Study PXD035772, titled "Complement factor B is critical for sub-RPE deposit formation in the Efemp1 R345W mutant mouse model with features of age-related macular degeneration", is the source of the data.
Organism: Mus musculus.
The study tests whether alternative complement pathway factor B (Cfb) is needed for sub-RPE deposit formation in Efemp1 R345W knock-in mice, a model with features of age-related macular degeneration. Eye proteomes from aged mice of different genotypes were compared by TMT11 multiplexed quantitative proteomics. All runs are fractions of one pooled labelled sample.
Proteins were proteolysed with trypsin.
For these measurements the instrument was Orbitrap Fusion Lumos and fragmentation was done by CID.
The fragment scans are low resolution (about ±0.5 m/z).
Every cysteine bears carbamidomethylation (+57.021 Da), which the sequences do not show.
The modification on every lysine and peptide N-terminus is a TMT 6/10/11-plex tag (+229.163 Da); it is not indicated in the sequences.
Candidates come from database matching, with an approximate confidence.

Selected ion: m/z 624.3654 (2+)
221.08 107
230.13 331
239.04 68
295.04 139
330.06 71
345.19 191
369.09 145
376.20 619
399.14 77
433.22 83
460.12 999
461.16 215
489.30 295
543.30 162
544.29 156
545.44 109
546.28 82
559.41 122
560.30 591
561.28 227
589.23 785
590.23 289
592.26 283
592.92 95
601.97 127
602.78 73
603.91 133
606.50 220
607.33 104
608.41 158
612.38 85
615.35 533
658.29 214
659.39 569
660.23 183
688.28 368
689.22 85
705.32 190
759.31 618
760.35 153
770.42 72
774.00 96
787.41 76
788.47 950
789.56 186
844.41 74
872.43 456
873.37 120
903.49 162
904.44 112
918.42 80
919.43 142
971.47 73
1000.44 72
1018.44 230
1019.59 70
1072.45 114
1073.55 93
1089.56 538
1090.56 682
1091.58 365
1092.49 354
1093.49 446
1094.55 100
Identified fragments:
ion	m/z
y1 +K	376.20
y2 +I	489.30
y3 +A	560.30
y4 +V	659.39
y4++	330.06
y5 +E	788.47
y6 +D	903.49
b1 +D	345.19
b2 +D	460.12
b3 +E	589.23
b4 +V	688.28
b5 +A	759.31
b6 +I	872.43
y3-NH3	543.30
y5-H2O	770.42
a6	844.41
prec-H2O++	615.35
b2 iso1	461.16
b3 iso1	590.23
y4 iso1	660.23
b4 iso1	689.22
b5 iso1	760.35
y5 iso1	789.56
b6 iso1	873.37
y6 iso1	904.44
Proposed peptides:
1. DDEVAIK [firm]
Modified residues: only the fixed ones
Chemical formula: C49[13C]8H96N10[15N]2O18
Monoisotopic mass: 1246.7175 Da
Precursor mass error: -1.0 ppm
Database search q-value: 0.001
Taxon: Mus musculus
Neutral mass: 1246.716 Da
Stretches of unproven order: none